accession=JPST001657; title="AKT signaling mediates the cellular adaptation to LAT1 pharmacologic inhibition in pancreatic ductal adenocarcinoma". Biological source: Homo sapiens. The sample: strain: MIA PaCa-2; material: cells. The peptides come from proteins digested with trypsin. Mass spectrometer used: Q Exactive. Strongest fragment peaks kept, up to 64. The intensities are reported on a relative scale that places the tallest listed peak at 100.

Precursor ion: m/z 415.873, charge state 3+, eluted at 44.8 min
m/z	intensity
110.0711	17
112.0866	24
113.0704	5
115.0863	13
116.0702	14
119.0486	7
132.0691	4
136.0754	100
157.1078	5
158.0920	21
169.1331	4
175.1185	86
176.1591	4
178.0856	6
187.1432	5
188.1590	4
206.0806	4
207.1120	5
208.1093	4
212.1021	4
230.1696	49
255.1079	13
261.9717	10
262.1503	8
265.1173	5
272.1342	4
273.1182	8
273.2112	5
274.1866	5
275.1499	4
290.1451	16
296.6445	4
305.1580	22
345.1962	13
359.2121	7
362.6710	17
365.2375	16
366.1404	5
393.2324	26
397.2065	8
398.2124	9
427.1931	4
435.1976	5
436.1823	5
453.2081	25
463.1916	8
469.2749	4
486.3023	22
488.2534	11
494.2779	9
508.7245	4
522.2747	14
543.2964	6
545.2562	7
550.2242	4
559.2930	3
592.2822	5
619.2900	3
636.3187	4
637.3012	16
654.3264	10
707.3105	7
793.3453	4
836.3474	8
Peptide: (+229.16)-YEDRYDR
P(correct): 99%
Mods: a TMT 6/10/11-plex tag on the N-terminus | Molecular formula: C51[13C]4H81N14[15N]O18 | Bond coverage: 6 of 6 | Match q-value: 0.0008 | Species: Homo sapiens | Measured neutral mass: 1244.597 Da | Order not shown by the fragments: none
Peaks accounted for:
ion	m/z
Imm-Y	136.08
y1	175.12
tag ion	230.17
b1	393.23
y3	453.21
Imm-R-NH3	112.09
y4++	305.16
y1-NH3	158.09
y5++	362.67
y2	290.15
b3	637.30
a1	365.24
b2	522.27
a2	494.28
y6-NH3	836.35
y2-NH3	273.12
b4++	397.21
y5-NH3	707.31
y1-H2O	157.11
y4-NH3	592.28
y3-H2O	435.20
y3-NH3	436.18
y4-NH3++	296.64
internal DRYD	550.22
y2-H2O	272.13
y6++	427.19
b3-H2O	619.29